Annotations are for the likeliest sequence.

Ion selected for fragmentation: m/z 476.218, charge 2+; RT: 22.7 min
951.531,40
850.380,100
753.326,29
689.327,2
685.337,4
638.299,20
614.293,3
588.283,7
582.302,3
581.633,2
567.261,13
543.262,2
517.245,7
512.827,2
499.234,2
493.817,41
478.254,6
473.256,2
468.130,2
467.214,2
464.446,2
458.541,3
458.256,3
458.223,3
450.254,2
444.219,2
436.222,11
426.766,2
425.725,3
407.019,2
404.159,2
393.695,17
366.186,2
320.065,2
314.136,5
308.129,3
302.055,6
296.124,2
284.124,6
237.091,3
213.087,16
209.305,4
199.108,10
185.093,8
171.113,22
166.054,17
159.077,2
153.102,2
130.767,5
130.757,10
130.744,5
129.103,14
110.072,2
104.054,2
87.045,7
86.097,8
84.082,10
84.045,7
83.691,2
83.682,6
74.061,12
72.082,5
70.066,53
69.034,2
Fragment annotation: [(850.38, "y8"), (70.07, "imm(P)"), (753.33, "y7"), (171.11, "a2"), (638.30, "y6"), (393.70, "b8++"), (166.05, "y1"), (213.09, "int PD"), (567.26, "y5"), (74.06, "a1"), (436.22, "y4"), (84.08, "imm(K-NH3)"), (199.11, "b2"), (185.09, "int PD-CO"), (284.12, "int PDA"), (314.14, "b3"), (308.13, "y3"), (614.29, "int PDAMKA"), (237.09, "y2"), (467.21, "p-H2O++"), (689.33, "y7-CH4SO"), (296.12, "b3-H2O"), (444.22, "p-CH4SO++"), (104.05, "imm(M)"), (543.26, "int PDAMK")]
Candidate sequences: {"TPDAMKAAM(ox)": "99%"}
PTMs: oxidation on M9; Molecular formula: C38H66N10O14S2; Calculated mass: 950.4201 Da; Explained intensity: 62%; Bonds covered: 8 of 8; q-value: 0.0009

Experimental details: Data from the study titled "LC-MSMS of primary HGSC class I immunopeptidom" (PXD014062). The biological source of the sample is Homo sapiens. Experimental condition: material: ovarian tumor tissue; clinical group: high-grade serous ovarian carcinoma; extract: MHC class I immunoprecipitated peptides (W6/32). No protease digestion was performed before the peptides were measured. The instrument used was Q Exactive HF.